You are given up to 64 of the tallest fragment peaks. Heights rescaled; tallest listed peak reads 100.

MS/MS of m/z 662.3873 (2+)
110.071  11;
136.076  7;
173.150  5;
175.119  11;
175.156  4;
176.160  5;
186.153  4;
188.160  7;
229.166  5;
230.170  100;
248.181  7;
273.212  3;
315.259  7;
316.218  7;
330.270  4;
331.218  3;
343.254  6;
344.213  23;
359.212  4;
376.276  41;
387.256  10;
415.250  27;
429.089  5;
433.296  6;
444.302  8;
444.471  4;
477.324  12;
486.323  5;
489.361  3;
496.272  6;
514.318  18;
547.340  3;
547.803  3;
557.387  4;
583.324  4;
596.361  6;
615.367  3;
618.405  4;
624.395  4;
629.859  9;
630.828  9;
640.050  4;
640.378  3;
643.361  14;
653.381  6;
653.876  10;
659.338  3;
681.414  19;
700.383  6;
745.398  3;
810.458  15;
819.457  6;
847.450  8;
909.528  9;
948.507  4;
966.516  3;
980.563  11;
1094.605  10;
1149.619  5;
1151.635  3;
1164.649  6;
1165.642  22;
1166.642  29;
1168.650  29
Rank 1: [TMT6plex]-NAVEGFTK[TMT6plex]
Estimated confidence: 0.99
Close rivals: nothing close
Mods: a TMT 6/10/11-plex tag on the N-terminus and a TMT 6/10/11-plex tag on K8
Calculated mass: 1322.7600 Da
Precursor error: +0.0 ppm
Bond coverage: 7 of 7
From protein: von Willebrand factor A domain-containing protein 5A (Vwa5al1, D4A1U8)
Observed mass: 1322.760 Da
Assigned peaks:
| m/z | ion |
|---|---|
| 230.170 | cleaved tag |
| 316.218 | a1 |
| 344.213 | b1 |
| 376.276 | y1 |
| 387.256 | a2 |
| 415.250 | b2 |
| 477.324 | y2 |
| 486.323 | a3 |
| 514.318 | b3 |
| 615.367 | a4 |
| 624.395 | y3 |
| 643.361 | b4 |
| 653.381 | p-18^2+ |
| 653.876 | p-17^2+ |
| 681.414 | y4 |
| 700.383 | b5 |
| 810.458 | y5 |
| 819.457 | a6 |
| 847.450 | b6 |
| 909.528 | y6 |
| 948.507 | b7 |
| 980.563 | y7 |

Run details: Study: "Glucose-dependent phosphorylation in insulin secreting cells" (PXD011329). The material is from Rattus norvegicus. The study asks how glucose stimulation changes protein phosphorylation and kinase activity over time in insulin-secreting rat beta-cells. INS-1E cells were exposed to high glucose (16.7 mM) or kept at low glucose (2.5 mM) for 5, 30 and 60 min. Samples were TMT10plex-multiplexed, so each run holds several conditions, and both phospho-enriched and non-enriched fractions were analysed. Experimental condition: strain: INS-1E; material: cell lysate; medium: Krebs-Ringer bicarbonate HEPES buffer; multiplexed conditions: high glucose 16.7 mM and low glucose 2.5 mM at 5, 30 and 60 min. Proteolysis was carried out with trypsin. Data acquired on LTQ Orbitrap Elite.